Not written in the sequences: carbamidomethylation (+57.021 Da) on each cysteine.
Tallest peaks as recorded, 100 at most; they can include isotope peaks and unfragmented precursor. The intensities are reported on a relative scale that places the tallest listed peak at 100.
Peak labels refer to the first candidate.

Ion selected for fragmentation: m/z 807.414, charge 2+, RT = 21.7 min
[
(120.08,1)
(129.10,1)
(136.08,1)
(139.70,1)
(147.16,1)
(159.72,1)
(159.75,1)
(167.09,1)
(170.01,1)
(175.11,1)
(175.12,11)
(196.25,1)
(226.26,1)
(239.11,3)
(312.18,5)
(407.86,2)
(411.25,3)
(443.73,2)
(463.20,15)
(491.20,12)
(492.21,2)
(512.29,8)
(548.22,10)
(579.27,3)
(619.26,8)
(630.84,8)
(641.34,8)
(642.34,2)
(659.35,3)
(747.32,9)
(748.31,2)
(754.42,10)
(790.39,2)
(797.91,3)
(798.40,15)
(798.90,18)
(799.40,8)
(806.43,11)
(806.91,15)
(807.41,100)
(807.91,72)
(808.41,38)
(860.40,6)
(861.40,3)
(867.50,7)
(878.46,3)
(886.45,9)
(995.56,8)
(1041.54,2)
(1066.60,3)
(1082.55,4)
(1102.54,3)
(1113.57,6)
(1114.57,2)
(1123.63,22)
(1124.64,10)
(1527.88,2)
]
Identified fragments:
- y1 +R, 175.12
- y2 +H, 312.18
- y3 +V, 411.25
- y4 +T, 512.29
- y5 +E, 641.34
- y6 +L, 754.42
- y7 +L, 867.50
- y8 +Q, 995.56
- y9 +A, 1066.60
- y10 +G, 1123.63
- y11²⁺ +H, 630.84
- y12²⁺ +G, 659.35
- b5, 491.20
- b6 +G, 548.22
- b7 +A, 619.26
- b8 +Q, 747.32
- b9 +L, 860.40
- b11 +LE, 1102.54
- a5, 463.20
- prec-H2O²⁺, 798.40
- prec-NH3²⁺, 798.90
- prec²⁺, 807.41
- y5 iso1, 642.34
- b8 iso1, 748.31
- prec-NH3²⁺ iso1, 799.40
- prec²⁺ iso1, 807.91
- prec²⁺ iso2, 808.41
- b9 iso1, 861.40
- y10 iso1, 1124.64
Match: (-17.03)-QGQGHGAQLLETVHR
Estimated confidence: 99%
Other contenders: nothing close
Mods: cyclisation to pyroglutamate on the N-terminus
Elemental formula: C68H108N24O22
Monoisotopic mass: 1612.8070 Da
Matched intensity: 84%
Neutral mass: 1612.813 Da
Stretches of unproven order: Q1-Q3

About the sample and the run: The sample comes from Homo sapiens. Conditions of this sample: run type: fraction series; strain: Hep3B; material: cells; health: hepatocellular carcinoma; method: Q Exactive, data-dependent LC-MS/MS; fraction: fraction 4. Fragmentation method: HCD.